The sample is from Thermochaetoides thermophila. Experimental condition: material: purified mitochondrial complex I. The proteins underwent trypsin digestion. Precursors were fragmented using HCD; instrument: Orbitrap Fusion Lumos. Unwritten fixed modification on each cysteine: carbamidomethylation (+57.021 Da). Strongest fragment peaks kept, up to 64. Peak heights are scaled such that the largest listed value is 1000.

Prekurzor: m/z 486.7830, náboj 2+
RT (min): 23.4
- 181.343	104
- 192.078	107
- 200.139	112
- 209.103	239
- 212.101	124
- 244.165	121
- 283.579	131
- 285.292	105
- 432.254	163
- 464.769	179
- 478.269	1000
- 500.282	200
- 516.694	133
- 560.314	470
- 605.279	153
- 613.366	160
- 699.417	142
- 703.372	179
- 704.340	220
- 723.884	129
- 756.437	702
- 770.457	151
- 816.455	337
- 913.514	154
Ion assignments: 703.37 -> y(6), 816.46 -> y(7) +L, 500.28 -> b(4), 613.37 -> b(5) +L, 478.27 -> p-NH3^2
Candidate: RLTELNAR
How sure: confident
PTMs: none
Mass error: +0.2 ppm
Cleavages seen: 4 of 7
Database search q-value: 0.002
Protein's organism: Chaetomium thermophilum
Precursor neutral mass: 971.551 Da
Residues the ladder does not order: T3-E4, N6-R8